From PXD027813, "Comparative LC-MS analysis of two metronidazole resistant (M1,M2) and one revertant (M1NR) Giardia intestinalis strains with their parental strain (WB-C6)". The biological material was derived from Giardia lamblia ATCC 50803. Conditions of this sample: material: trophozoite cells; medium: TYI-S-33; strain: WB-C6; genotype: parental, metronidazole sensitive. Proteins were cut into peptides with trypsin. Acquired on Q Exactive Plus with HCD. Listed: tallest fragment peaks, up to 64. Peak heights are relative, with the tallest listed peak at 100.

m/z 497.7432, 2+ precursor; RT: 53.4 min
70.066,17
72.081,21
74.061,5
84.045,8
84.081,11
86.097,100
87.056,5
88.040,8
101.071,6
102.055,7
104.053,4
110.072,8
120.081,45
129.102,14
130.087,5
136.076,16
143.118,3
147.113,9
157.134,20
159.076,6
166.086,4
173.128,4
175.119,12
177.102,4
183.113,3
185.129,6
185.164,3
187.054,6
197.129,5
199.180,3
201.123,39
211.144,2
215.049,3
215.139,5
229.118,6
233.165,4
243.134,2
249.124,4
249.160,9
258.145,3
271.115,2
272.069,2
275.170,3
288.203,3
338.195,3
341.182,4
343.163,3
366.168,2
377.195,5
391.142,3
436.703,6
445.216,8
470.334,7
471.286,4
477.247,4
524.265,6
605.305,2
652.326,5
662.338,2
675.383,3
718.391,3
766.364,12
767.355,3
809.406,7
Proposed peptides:
1. DINQFAMR, probability 99%
Theoretical neutral mass: 993.4702 Da | Mass error: +1.7 ppm | Cleavages seen: 5 of 7 | Protein: Nucleolar protein NOP5 (GL50803_005359, A8BBN0) | Protein positions: 181-188 | Protein's organism: Giardia intestinalis | Residues whose order the peaks leave open: D1-I2, A6-M7
Fragment assignments:
immonium L/I: 86.097
immonium F: 120.081
a2: 201.123
y1: 175.119
y6: 766.364
immonium Q-NH3: 84.045
a1: 88.040
y4: 524.265
immonium Q: 101.071
b2: 229.118
y3: 377.195
immonium N: 87.056
y5: 652.326
immonium M: 104.053
b3: 343.163